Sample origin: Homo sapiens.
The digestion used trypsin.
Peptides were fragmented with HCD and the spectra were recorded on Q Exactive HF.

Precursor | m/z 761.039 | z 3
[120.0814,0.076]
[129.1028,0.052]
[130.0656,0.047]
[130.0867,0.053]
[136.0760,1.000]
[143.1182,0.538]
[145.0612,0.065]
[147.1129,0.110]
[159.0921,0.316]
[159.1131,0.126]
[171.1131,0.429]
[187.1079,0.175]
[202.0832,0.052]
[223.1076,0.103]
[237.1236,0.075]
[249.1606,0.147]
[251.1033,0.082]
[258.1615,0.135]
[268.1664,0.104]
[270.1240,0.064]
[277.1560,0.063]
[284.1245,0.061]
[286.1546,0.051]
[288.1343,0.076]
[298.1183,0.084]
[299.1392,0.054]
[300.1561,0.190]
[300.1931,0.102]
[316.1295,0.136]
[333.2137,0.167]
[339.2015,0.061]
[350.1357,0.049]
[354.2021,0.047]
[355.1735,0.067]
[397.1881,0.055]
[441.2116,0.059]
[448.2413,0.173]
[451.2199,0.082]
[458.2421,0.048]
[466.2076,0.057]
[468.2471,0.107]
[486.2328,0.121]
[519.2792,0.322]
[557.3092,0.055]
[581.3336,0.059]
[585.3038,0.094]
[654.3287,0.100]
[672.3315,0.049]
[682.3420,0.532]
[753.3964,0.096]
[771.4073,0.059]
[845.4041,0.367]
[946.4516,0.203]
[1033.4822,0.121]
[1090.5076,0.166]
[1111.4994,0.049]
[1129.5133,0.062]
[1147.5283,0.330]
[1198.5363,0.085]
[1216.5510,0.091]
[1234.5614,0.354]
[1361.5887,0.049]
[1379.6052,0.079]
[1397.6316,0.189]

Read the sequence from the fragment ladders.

Taking the precursor at m/z 761.039 with its charge of 3+, we get a neutral mass of 2280.095 Da.

The y ions, taken from the C-terminus, build up from water plus a proton (19.018):
y1 147.1129: +128.0951 = K
y3 333.2137: +186.1008 = a gap (could be S + V, in either order)
y4 448.2413: +115.0276 = D
y5 519.2792: +71.0379 = A
y6 682.3420: +163.0628 = Y
y7 845.4041: +163.0621 = Y
y8 946.4516: +101.0475 = T
y9 1033.4822: +87.0306 = S
y10 1090.5076: +57.0254 = G
y11 1147.5283: +57.0207 = G
y12 1234.5614: +87.0331 = S
y13 1397.6316: +163.0702 = Y
Final y -> MH+: 883.47 = unidentified residues

In the b series, reading runs from the N-terminus and begins at a proton (1.007):
b2 171.1131: +170.1058 = a gap (could be A + V, or G + L/I, in either order)
b3 300.1561: +129.0430 = E
b4 486.2328: +186.0767 = W
b5 585.3038: +99.0710 = V
b6 672.3315: +87.0277 = S
b7 771.4073: +99.0758 = V

From b 771.4073, y 1397.6316 and the neutral mass: 113.07 = L/I

Sequence with mass gaps: [170.1058]EWVSVLYSGGSTYYAD[186.1008]K. Read L as L or I.

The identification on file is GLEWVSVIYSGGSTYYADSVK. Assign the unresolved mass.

Gap 170.1058 -> GL (170.106)
Gap 186.1008 -> SV (186.100)
Whole peptide: calculated 2280.095 Da, measured 2280.095.

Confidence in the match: 99%
Marked peaks:
129.10	y1-H2O
130.09	y1-NH3
136.08	immonium Y
143.12	a2
145.06	internal-SG
147.11	y1
159.09	immonium W
159.11	internal-VS-CO
171.11	b2
187.11	internal-VS
202.08	internal-SGG
223.11	internal-YS-CO
249.16	internal-IY-CO
251.10	internal-YS
258.16	internal-WV-CO
277.16	internal-IY
286.15	internal-WV
288.13	internal-EW-CO
298.12	internal-EW-H2O
300.16	b3
300.19	internal-SVI
316.13	internal-EW
333.21	y3
350.14	internal-YAD
448.24	y4
458.24	a4
486.23	b4
519.28	y5
557.31	a5
585.30	b5
654.33	b6-H2O
672.33	b6
682.34	y6
753.40	b7-H2O
771.41	b7
845.40	y7
946.45	y8
1033.48	y9
1090.51	y10
1129.51	y11-H2O
1147.53	y11
1216.55	y12-H2O
1234.56	y12
1379.61	y13-H2O
1397.63	y13